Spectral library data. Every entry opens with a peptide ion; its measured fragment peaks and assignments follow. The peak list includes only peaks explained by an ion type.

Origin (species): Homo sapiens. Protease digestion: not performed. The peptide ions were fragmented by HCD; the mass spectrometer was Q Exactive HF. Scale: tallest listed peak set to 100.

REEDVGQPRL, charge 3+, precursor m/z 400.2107
84.0451 13 E-H2O immonium
86.0971 12 L/I immonium
88.0400 3 D immonium
101.0715 10 Q immonium
102.0556 3 E immonium
112.0873 4 R-NH3 immonium
132.1024 5 y1
186.0876 9 int(GQ)
193.1318 8 y3²⁺
254.1615 6 int(PR)
271.1767 3 y2-NH3
286.1516 5 b2
288.2036 2 y2
368.2297 8 y3-NH3
385.2563 62 y3
415.1945 8 b3
496.2895 3 y4-NH3
512.2109 2 b4-H2O
513.1965 3 b4-NH3
513.3141 8 y4
530.2213 100 b4
553.3099 8 y5-NH3
570.3363 31 y5
629.2893 14 b5
686.3110 14 b6
Assignment confidence: 99%

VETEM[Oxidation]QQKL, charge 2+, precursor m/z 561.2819
84.0451 8 E-H2O immonium
84.0814 15 K-NH3 immonium
86.0971 22 L/I immonium
101.0716 7 Q immonium
102.0554 18 E immonium
132.1021 12 y1
201.1236 100 a2
229.1186 58 b2
260.1971 20 y2
371.2287 6 y3-NH3
388.2561 6 y3
404.1608 10 int(M[Oxidation]QQ)
447.2243 6 y7²⁺
499.2892 5 y4-NH3
506.1930 5 int(TEM[Oxidation]Q)
599.3531 6 y5-CH4SO
663.3495 15 y5
728.3911 4 y6-CH4SO
792.3936 8 y6
829.4401 18 y7-CH4SO
876.4149 6 y7-NH3
893.4396 50 y7
958.4846 5 y8-CH4SO
1022.4822 9 y8
Assignment confidence: 99%

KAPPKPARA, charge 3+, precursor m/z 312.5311
70.0659 33 P immonium
84.0815 53 K-NH3 immonium
182.1292 5 b2-H2O
183.1133 14 b2-NH3
207.6271 44 y4²⁺
246.1561 5 y2
266.1505 5 int(APP)
280.1658 9 b3-NH3
297.1932 6 b3
306.8566 3 parent-NH3³⁺
317.1938 17 y3
320.2009 10 y6²⁺
323.2084 23 int(PPK)
325.1990 3 int(PAR)
368.7274 29 y7²⁺
377.2192 10 b4-NH3
397.2196 5 y4-NH3
404.2452 4 y8²⁺
414.2468 100 y4
542.3421 4 y5
639.3932 15 y6
Assignment confidence: 99%